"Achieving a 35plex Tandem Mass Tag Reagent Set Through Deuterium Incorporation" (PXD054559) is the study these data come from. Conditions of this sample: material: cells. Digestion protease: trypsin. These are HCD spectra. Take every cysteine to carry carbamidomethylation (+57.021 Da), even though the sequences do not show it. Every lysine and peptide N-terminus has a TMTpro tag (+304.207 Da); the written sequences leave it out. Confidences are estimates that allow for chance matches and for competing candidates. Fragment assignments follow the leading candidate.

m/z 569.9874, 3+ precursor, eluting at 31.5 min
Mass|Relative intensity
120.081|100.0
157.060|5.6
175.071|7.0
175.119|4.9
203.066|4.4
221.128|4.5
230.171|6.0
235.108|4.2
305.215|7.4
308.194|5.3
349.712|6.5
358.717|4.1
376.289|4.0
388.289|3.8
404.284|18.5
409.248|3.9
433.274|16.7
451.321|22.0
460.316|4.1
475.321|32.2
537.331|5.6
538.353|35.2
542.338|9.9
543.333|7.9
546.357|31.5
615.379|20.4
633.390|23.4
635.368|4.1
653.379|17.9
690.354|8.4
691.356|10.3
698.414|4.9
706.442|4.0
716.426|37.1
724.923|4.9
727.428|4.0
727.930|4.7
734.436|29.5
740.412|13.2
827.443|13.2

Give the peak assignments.
120.081 (F immonium); 157.060 (int(SS-H2O)); 175.071 (int(SS)); 203.066 (int(SD)); 235.108 (int(FS)); 305.215 (whole tag); 376.289 (a1+); 404.284 (b1+); 451.321 (y1+); 475.321 (b2+); 538.353 (y2+); 546.357 (b3+); 615.379 (b4-H2O+); 633.390 (b4+); 635.368 (y3-H2O+); 653.379 (y3+); 706.442 (a5+); 716.426 (b5-H2O+); 734.436 (b5+); 740.412 (y4+); 827.443 (y5+)

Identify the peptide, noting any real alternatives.
VAASTFSSDSK (99%)